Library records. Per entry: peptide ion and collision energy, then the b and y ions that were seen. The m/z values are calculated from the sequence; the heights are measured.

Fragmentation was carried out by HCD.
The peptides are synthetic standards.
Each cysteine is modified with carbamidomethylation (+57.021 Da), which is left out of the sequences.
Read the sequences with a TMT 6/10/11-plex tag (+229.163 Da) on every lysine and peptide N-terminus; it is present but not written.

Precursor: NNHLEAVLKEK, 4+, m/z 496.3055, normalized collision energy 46
298.16 23 b3++
344.21 34 b1
354.70 5 b4++
376.28 17 y1
419.22 8 b5++
431.79 4 y3++
454.74 3 b6++
458.26 100 b2
488.33 10 y4++
505.32 15 y2
537.87 5 y5++
573.39 7 y6++
595.32 32 b3
637.91 7 y7++
694.45 1 y8++
837.44 2 b5
862.58 2 y3
975.66 2 y4

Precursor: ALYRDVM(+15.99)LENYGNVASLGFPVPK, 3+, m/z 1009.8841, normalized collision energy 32
237.17 2 y2++
301.21 1 b1
335.23 2 y4++
376.28 6 y1
408.76 2 y5++
414.29 2 b2
424.75 5 b5++
473.33 100 y2
572.40 3 y3
604.34 1 b8++
668.86 3 b9++
669.45 62 y4
725.88 3 b10++
807.41 6 b11++
816.52 8 y5
835.92 3 b12++
848.48 3 b5
873.54 22 y6
892.95 20 b13++
910.99 8 y15++
942.48 17 b14++
947.55 1 b6
978.00 22 b15++
986.62 5 y7
1021.51 12 b16++
1073.66 9 y8
1078.06 2 b17++
1106.57 8 b18++
1144.69 9 y9
1148.10 2 y19++
1180.10 7 b19++
1278.16 1 b21++

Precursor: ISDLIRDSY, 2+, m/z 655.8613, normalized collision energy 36
182.08 12 y1
269.11 9 y2
343.25 21 b1
384.14 1 y3
430.29 8 b2
464.29 18 b6++
521.81 42 b7++
540.24 7 y4
545.31 100 b3
565.32 13 b8++
653.33 5 y5
658.40 67 b4
766.41 55 y6
771.48 20 b5
881.44 5 y7
968.47 26 y8

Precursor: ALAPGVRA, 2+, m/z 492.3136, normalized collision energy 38
246.16 6 y2
250.15 2 y5++
301.21 43 b1
345.22 2 y3
402.25 2 y4
414.29 42 b2
447.79 24 b7++
485.33 100 b3
499.30 31 y5
570.34 18 y6
582.38 2 b4
639.40 66 b5
683.42 24 y7
738.47 19 b6

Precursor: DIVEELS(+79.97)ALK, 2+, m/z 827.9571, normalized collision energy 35
345.20 60 b1
376.28 100 y1
458.28 55 b2
489.36 25 y2
557.35 38 b3
560.40 17 y3
686.39 33 b4
815.43 35 b5
928.52 11 b6
1310.72 9 y9

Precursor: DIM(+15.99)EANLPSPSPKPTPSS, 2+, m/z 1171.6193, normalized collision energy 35
290.13 42 y3
345.20 56 b1
391.18 4 y4
458.28 38 b2
488.24 16 y5
563.82 3 y9++
605.32 14 b3
655.86 6 y11++
712.40 2 y12++
734.36 20 b4
805.40 19 b5
845.49 9 y6
919.44 69 b6
928.01 52 b13++
942.55 87 y7
1027.06 17 b15++
1029.58 9 y8
1032.52 68 b7
1119.10 4 b17++
1126.63 62 y9
1213.66 15 y10
1216.61 14 b9
1310.72 100 y11
1400.69 7 b11
1423.80 11 y12
1537.84 7 y13
1608.88 5 y14

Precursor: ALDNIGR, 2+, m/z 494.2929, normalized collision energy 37
175.12 75 y1
232.14 8 y2
301.21 25 b1
345.22 5 y3
414.29 17 b2
459.27 89 y4
529.32 87 b3
574.29 9 y5
643.36 100 b4
687.38 18 y6
756.45 20 b5
813.47 25 b6

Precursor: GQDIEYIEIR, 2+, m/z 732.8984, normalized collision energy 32
175.12 48 y1
287.19 11 b1
288.20 100 y2
415.25 10 b2
417.25 5 y3
530.28 70 b3
643.36 18 b4
693.39 22 y5
772.40 65 b5
822.44 8 y6
1048.55 22 b7
1050.55 9 y8
1177.59 46 b8
1178.61 28 y9
1290.68 11 b9

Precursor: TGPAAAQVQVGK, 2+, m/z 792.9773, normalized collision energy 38
331.22 20 b1
376.28 58 y1
388.24 17 b2
433.30 100 y2
532.37 18 y3
556.33 19 b4
599.36 10 y10++
627.37 20 b5
660.42 18 y4
698.40 15 b6
759.49 14 y5
826.46 26 b7
887.55 7 y6
925.53 10 b8
958.59 10 y7
1029.63 4 y8
1053.59 12 b9
1100.66 3 y9
1197.72 4 y10
1254.74 5 y11

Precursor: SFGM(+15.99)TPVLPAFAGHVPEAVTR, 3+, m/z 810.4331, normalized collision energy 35
175.12 10 y1
276.17 4 y2
317.20 4 b1
446.27 18 y4
454.75 3 y8++
464.27 5 b2
518.78 2 y10++
521.29 12 b3
575.31 2 y5
592.31 5 y11++
627.83 2 y12++
668.33 18 b4
672.37 100 y6
676.36 17 y13++
769.38 58 b5
771.44 28 y7
830.96 2 y16++
866.43 1 b6
908.49 15 y8
965.52 74 y9
1036.55 28 y10
1077.57 3 b19++
1078.58 32 b8
1183.62 19 y11
1246.67 3 b10
1254.66 14 y12
1351.71 79 y13
1464.80 12 y14
1521.80 5 b13
1660.92 2 y16

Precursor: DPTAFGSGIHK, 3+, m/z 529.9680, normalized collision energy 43
257.17 74 y2++
345.20 56 b1
376.28 100 y1
442.25 5 b2
513.33 65 y2
543.30 23 b3
614.33 68 b4
626.42 4 y3
683.44 5 y4
761.40 14 b5
770.47 5 y5
818.42 12 b6
827.49 9 y6
905.46 8 b7
962.48 22 b8
1075.56 3 b9